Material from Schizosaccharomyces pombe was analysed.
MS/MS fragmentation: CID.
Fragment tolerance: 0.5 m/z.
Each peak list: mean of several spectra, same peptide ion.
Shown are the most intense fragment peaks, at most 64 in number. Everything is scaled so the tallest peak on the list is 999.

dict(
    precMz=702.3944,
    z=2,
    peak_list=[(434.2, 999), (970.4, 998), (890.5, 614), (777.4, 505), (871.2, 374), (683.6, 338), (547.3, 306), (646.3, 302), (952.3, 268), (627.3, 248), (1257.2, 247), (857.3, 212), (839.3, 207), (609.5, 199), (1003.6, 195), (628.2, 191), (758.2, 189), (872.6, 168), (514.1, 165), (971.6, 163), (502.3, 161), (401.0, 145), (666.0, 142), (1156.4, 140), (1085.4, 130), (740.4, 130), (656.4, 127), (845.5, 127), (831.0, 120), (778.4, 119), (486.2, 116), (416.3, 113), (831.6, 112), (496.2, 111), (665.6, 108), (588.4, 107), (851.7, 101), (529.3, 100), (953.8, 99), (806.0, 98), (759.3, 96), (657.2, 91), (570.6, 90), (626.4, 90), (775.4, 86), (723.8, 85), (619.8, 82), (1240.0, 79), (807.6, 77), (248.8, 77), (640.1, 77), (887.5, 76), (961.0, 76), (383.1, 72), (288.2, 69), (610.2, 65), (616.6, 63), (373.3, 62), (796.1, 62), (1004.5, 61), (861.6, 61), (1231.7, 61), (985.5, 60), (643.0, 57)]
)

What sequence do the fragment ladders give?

In neutral form, the 2+ precursor at m/z 702.3944 has a mass of 1402.774 Da.

y series, C-terminal end first, starting from the mass of water plus a proton (19.018):
y 434.2: +415.2 = an unresolved gap
y 547.3: +113.1 = L/I
y 646.3: +99.0 = V
y 777.4: +131.1 = M
y 890.5: +113.1 = L/I
y 1003.6: +113.1 = L/I
y 1231.7: +228.1 = tentatively D + L/I, or E + V, or M + P, or N + N, order unknown
From the end of the y ladder to the whole peptide (MH+): 172.1 = tentatively A + T, or D + G, order unknown

With a proton (1.007) as the starting point, the b ladder from the N-terminus reads:
b 288.2: +287.2 = tentatively M + R, or T + W, order unknown
b 401.0: +112.8 = L/I
b 514.1: +113.1 = L/I
b 627.3: +113.2 = L/I
b 758.2: +130.9 = M
b 857.3: +99.1 = V
b 970.4: +113.1 = L/I
b 1085.4: +115.0 = D
b 1156.4: +71.0 = A
Difference between MH+ less water and the last b ion: 229.4 = tentatively D + N, or K/Q + T, order unknown

Given the precursor mass, the b ion at 288.2 and the y ion at 1231.7 break bonds that are 115.1 apart: D

From these steps alone: <gap 172.1>DLLLMVLDA<gap 229.4>. L = Leu or Ile.

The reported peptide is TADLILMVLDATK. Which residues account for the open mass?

Gap 172.1 -> TA (172.085)
Gap 229.4 -> TK (229.143)
Total: 1402.774 Da calculated, 1402.774 Da from the precursor.

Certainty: 99%
Assigned peaks: 434.2 [y(4)], 970.4 [b(9)], 890.5 [y(8)], 777.4 [y(7)], 547.3 [y(5)], 646.3 [y(6)], 952.3 [b(9)-18], 627.3 [b(6)], 857.3 [b(8)], 839.3 [b(8)-18], 1003.6 [y(9)], 758.2 [b(7)], 514.1 [b(5)], 971.6 [b(9) 13C], 502.3 [y(9)(2+)], 401.0 [b(4)], 1156.4 [b(11)], 1085.4 [b(10)], 778.4 [y(7) 13C], 486.2 [a(5)], 496.2 [b(5)-18], 759.3 [b(7) 13C], 383.1 [b(4)-18], 288.2 [b(3)], 610.2 [b(6)-17], 1004.5 [y(9) 13C], 1231.7 [y(11)], 985.5 [y(9)-18]